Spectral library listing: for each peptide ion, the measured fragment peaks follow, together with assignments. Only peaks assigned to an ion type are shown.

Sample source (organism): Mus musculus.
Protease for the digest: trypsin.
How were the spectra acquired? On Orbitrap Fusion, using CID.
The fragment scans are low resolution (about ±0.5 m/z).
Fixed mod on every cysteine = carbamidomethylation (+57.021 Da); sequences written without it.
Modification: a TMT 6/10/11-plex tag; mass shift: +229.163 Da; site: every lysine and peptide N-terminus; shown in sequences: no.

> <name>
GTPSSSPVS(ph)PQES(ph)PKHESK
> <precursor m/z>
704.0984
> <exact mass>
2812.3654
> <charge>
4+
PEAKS
569.23 13.4 "y10^3+"
657.59 8.7 "y13-98^3+ or y12^3+"
679.81 100.0 "parent-98^4+"
691.66 2.6 "y8-98^2+"
746.50 5.8 "b6"
1011.49 5.3 "b9-98"
1012.67 1.0 "b9-98 isotope"
END
Estimated probability: 0.85
Runners-up: GTPSSS(ph)PVSPQES(ph)PKHESK [0.05]

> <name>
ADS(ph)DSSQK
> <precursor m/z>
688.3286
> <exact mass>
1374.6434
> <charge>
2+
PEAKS
376.20 1.2 "y1"
416.20 4.3 "b2"
485.29 3.3 "b3-98"
600.43 3.5 "b4-98"
639.42 100.0 "parent-98^2+"
670.31 2.1 "a4"
678.42 4.7 "y4"
679.40 8.1 "parent-18^2+"
698.20 2.7 "b4"
793.53 3.5 "y5"
862.43 1.5 "y6-98"
960.42 1.9 "y6"
END
Estimated probability: 0.99